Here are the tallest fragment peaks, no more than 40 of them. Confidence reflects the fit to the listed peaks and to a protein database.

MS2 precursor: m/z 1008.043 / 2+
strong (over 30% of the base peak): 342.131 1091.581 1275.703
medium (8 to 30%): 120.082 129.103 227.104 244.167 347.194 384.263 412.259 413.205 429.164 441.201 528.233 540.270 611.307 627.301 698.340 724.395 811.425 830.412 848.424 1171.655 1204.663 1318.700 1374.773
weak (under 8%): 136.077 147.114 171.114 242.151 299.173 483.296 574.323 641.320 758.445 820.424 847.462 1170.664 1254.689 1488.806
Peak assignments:
- 147.114: y1 +K
- 244.167: y2 +P
- 847.462: y9
- 1091.581: y11 +PF
- 1204.663: y12 +L
- 1275.703: y13 +A
- 1374.773: y14 +V
- 641.320: b6
- 811.425: b8 +VA
- 129.103: y1-H2O
- 171.114: int. VA
- 227.104: int. PE
- 342.131: int. PED
- 429.164: int. SPED
- 441.201: int. PEDV
- 540.270: int. PEDVV
- 611.307: int. PEDVVA
- 120.082: Imm-F
Top hit: ISPEDVVALPFSSGTTGLPK
ID confidence: fairly high, 90%
PTMs: none | Molecular formula: C91H147N21O30 | Monoisotopic mass: 2014.0623 Da | Share of listed intensity explained: 65% | Backbone bonds with an ion: 7 of 19 | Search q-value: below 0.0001 | Order taken from the database: I1-V6, P10-F11, S12-L18

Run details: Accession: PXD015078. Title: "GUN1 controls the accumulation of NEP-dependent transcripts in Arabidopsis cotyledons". Species: Arabidopsis thaliana. The proteins were cleaved with trypsin. Instrument of acquisition: Q Exactive.